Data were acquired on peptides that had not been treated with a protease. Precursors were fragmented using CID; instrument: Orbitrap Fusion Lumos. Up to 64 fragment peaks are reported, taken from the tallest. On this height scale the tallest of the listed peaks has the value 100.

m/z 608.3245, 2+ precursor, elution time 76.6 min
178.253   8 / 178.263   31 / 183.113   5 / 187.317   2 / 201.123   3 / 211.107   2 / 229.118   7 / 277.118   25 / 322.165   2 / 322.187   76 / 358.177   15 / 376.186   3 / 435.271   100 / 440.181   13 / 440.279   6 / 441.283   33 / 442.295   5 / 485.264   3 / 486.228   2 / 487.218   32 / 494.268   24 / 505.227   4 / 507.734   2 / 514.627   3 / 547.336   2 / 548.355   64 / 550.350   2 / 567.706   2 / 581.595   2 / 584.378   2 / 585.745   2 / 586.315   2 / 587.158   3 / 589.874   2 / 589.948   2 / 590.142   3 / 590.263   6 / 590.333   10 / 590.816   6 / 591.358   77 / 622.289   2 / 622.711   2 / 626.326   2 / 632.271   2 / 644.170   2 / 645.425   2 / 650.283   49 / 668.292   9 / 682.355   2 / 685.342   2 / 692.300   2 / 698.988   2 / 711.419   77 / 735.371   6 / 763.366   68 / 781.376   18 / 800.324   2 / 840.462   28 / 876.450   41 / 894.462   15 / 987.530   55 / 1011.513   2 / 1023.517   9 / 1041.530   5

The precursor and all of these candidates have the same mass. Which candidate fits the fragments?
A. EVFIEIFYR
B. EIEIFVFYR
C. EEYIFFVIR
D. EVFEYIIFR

D
Number of matched b and y ions: 6 for A, 2 for B, 1 for C and 14 for D.

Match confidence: 99%
What each peak is: 435.27: y3, 711.42: y5, 322.19: y2, 763.37: b6-18, 548.36: y4, 987.53: y7, 650.28: b5-18, 876.45: b7-18, 487.22: b4-18, 840.46: y6, 277.12: int. FE, 494.27: y7^2, 781.38: b6, 358.18: b3-18, 894.46: b7, 440.18: int. FEY, 1023.52: b8-18, 668.29: b5, 229.12: b2, 1041.53: b8, 505.23: b4, 376.19: b3, 201.12: a2, 485.26: y7-18^2, 211.11: b2-18